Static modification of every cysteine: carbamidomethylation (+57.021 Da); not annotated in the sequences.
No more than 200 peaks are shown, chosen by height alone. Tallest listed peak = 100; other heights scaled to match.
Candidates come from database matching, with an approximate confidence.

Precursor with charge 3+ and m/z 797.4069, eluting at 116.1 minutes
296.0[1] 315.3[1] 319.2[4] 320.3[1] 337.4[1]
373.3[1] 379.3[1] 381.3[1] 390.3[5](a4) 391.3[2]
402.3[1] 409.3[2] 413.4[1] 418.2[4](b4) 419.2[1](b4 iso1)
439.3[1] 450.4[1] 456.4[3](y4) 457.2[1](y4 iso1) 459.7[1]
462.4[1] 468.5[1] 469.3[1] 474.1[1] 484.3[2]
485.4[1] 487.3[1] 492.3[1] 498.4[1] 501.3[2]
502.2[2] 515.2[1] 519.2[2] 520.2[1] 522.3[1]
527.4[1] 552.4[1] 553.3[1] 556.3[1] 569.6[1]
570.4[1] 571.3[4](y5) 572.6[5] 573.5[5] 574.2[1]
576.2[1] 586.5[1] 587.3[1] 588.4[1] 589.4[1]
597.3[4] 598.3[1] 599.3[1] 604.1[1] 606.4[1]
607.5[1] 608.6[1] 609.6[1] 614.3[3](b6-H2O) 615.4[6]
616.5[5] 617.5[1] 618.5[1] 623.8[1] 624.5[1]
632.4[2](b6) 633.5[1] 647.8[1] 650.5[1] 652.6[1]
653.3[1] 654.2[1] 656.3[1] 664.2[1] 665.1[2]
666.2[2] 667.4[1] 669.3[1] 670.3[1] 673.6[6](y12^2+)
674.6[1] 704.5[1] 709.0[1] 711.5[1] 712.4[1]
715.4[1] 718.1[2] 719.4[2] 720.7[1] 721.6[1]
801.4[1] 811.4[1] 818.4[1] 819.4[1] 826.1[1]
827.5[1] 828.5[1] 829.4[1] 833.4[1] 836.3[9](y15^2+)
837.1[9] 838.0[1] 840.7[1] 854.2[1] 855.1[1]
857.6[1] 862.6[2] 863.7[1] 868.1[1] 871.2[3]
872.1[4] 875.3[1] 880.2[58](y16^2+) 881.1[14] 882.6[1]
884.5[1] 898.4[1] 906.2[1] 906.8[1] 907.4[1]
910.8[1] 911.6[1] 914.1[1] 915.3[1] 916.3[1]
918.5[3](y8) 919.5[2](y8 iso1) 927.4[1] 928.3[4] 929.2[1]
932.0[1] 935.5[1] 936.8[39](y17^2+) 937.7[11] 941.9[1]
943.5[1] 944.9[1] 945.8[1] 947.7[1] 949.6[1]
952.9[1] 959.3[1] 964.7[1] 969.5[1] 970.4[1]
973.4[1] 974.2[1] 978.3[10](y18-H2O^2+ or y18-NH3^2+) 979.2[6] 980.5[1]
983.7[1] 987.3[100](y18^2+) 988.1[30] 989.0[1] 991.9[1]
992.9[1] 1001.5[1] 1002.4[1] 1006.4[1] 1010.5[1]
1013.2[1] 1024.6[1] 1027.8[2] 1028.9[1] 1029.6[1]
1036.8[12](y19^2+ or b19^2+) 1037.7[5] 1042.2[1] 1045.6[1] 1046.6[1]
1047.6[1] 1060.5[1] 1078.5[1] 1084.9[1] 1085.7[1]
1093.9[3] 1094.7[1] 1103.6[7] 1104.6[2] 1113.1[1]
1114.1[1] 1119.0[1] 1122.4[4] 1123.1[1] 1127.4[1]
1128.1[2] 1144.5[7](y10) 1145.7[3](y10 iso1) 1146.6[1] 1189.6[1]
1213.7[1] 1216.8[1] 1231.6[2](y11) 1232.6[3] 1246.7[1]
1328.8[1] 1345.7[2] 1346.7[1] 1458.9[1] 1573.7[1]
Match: FGNVTLSVNLNSPEYAIDHATK
Certainty: very strong
Elemental formula: C106H164N28O35
Precursor mass error: +3.1 ppm
Protein match: FecR protein domain-containing protein (Bd3031, Q6MIW4)
Residues: 758-779
Order not shown by the fragments: F1-V4, V8-L10, P13-E14, Y15-I17, H19-K22

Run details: Sample details: organism: Bdellovibrio bacteriovorus; material: cells; extract: sucrose gradient top fraction (soluble cytosolic proteins); method: LTQ Orbitrap Velos, CID, 120 min stepped gradient. The proteins had been digested by trypsin. Which fragmentation method? CID. The fragment scans are low resolution (about ±0.5 m/z).